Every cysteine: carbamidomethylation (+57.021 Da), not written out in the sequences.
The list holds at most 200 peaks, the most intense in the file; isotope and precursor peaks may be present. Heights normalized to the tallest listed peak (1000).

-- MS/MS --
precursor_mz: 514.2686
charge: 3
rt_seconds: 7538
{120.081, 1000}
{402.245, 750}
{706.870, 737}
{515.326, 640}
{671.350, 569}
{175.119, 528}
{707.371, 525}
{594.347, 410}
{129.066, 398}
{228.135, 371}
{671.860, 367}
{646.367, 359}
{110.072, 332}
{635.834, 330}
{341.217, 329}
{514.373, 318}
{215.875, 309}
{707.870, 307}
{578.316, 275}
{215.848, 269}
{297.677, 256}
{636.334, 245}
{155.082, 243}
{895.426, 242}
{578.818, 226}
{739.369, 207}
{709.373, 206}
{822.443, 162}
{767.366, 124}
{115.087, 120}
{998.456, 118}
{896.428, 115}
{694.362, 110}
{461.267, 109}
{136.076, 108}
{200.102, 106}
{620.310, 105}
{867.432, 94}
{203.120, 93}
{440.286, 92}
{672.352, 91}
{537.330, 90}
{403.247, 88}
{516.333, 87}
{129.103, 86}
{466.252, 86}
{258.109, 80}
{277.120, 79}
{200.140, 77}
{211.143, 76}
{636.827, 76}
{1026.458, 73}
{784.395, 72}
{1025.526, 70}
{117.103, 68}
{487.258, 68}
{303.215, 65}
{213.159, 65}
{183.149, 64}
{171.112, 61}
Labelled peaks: 175.12 -> y1 | 402.25 -> y4 | 646.37 -> y6 | 635.83 -> y11(2+) | 671.35 -> y12(2+) | 706.87 -> y13(2+) | 129.07 -> b2 | 200.10 -> b3 | 620.31 -> b7 | 767.37 -> b8 | 895.43 -> b9 | 1026.46 -> b10 | 739.37 -> a8 | 867.43 -> a9 | 171.11 -> int LG | 213.16 -> int IV | 228.14 -> int LGG | 341.22 -> int LGGI | 120.08 -> imm(F) | 403.25 -> y4 13C | 636.33 -> y11(2+) 13C | 707.37 -> y13(2+) 13C | 707.87 -> y13(2+) 13C2 | 896.43 -> b9 13C
Call: GAAADIVFQMLGGIR plus a sodium ion in place of a proton (+21.982 Da), site not determined, highly likely, 90%
From protein: Inosine-5'-monophosphate dehydrogenase (guaB, A0AAX1K1D5) | Protein positions: 431-445 | Taxon: Streptococcus mutans | Precursor neutral mass: 1539.784 Da

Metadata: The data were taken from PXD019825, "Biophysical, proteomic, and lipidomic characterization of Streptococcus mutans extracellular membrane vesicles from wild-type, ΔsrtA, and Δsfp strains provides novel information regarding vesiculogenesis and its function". Sample species: Streptococcus mutans serotype C. Sample conditions: material: cytoplasmic membrane; medium: Terleckyj defined medium; genotype: srtA deletion. The digesting enzyme was trypsin. Instrument: Q Exactive HF.